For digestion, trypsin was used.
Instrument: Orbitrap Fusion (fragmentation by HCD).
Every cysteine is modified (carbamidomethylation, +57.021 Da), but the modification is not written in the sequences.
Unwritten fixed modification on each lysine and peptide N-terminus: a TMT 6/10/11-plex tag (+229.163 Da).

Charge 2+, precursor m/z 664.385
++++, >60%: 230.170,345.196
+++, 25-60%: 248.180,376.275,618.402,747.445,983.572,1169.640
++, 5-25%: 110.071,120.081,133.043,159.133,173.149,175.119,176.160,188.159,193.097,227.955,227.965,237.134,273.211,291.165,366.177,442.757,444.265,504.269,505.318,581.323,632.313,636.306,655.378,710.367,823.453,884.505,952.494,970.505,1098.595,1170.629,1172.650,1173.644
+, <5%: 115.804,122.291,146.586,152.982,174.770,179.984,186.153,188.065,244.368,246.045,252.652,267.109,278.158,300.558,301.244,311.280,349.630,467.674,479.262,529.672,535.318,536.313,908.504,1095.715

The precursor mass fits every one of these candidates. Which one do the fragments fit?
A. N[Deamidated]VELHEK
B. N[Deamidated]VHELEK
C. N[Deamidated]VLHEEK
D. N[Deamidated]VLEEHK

Answer: B
Ion matches (b and y): 9 for A, 13 for B, 9 for C and 7 for D.

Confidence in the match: 99%
Annotated peaks: 110.071 Imm-H, 230.170 tag ion, 237.134 internal VH, 267.109 internal HE, 345.196 b1, 366.177 internal VHE, 376.275 y1, 442.757 y5 2+, 444.265 b2, 479.262 internal VHEL, 505.318 y2, 581.323 b3, 618.402 y3, 655.378 prec-H2O 2+, 710.367 b4, 747.445 y4, 823.453 b5, 884.505 y5, 952.494 b6, 983.572 y6